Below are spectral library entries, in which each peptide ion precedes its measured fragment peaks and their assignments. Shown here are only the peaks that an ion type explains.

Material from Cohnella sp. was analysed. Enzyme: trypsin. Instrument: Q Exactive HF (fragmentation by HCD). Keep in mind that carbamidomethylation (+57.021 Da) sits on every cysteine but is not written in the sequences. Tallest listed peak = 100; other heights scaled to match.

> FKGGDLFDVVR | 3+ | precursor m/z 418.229
<pre>
120.081 = 100.00 = F immonium
158.093 = 2.10 = y1-NH3
175.120 = 15.62 = y1
187.108 = 4.57 = int(DV-CO)
215.103 = 4.25 = int(DV)
230.077 = 2.38 = int(GGD)
257.162 = 4.50 = y2-NH3
263.102 = 3.50 = int(FD)
274.188 = 15.92 = y2
276.171 = 3.39 = b2
318.180 = 2.32 = y5^2+
343.162 = 4.14 = int(GGDL)
373.256 = 24.23 = y3
470.273 = 2.34 = y4-H2O
471.258 = 7.03 = y4-NH3
487.232 = 2.49 = b5-H2O
488.284 = 60.11 = y4
505.241 = 9.79 = b5
590.331 = 3.87 = a6
600.317 = 2.19 = b6-H2O
618.326 = 17.18 = b6
635.352 = 10.83 = y5
880.419 = 1.69 = b8
</pre>
Reliability: 0.98

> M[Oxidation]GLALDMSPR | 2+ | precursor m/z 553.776
<pre>
175.120 = 86.08 = y1
205.065 = 50.53 = b2
318.149 = 62.62 = b3
490.246 = 52.46 = y4
605.274 = 44.77 = y5
718.356 = 54.77 = y6
789.391 = 100.00 = y7
</pre>
Reliability: 0.90

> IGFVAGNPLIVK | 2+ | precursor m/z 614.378
<pre>
120.081 = 100.00 = F immonium
129.103 = 23.01 = y1-H2O
130.087 = 8.87 = y1-NH3
147.113 = 24.55 = y1
171.114 = 19.68 = b2
304.168 = 12.29 = int(GFV)
318.182 = 32.52 = b3
569.403 = 11.97 = y5
740.460 = 20.41 = y7
811.506 = 60.40 = y8
910.572 = 21.62 = y9
1114.669 = 13.83 = y11
</pre>
Reliability: 0.99

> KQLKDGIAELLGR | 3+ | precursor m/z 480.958
<pre>
102.056 = 19.70 = E immonium
120.081 = 34.60 = b2-H2O^2+
175.120 = 50.40 = y1
201.087 = 16.17 = int(AE)
232.141 = 50.96 = y2
345.224 = 70.79 = y3
370.242 = 20.67 = b3
458.309 = 83.30 = y4
475.286 = 35.06 = parent-NH3^3+
587.351 = 95.44 = y5
592.857 = 14.97 = y11^2+
647.880 = 18.72 = y12-H2O^2+
648.378 = 31.42 = y12-NH3^2+
658.390 = 100.00 = y6
943.525 = 17.90 = y9
</pre>
Reliability: 0.99

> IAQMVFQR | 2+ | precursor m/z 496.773
<pre>
101.072 = 59.23 = Q immonium
104.053 = 65.14 = M immonium
120.081 = 68.07 = F immonium
157.134 = 83.98 = a2
175.120 = 98.63 = y1
185.129 = 59.52 = b2
200.104 = 22.28 = int(AQ)
313.188 = 32.74 = b3
450.247 = 58.84 = y3
549.316 = 67.58 = y4
680.357 = 100.00 = y5
791.390 = 23.24 = y6-NH3
808.416 = 83.25 = y6
879.454 = 93.85 = y7
</pre>
Reliability: 0.99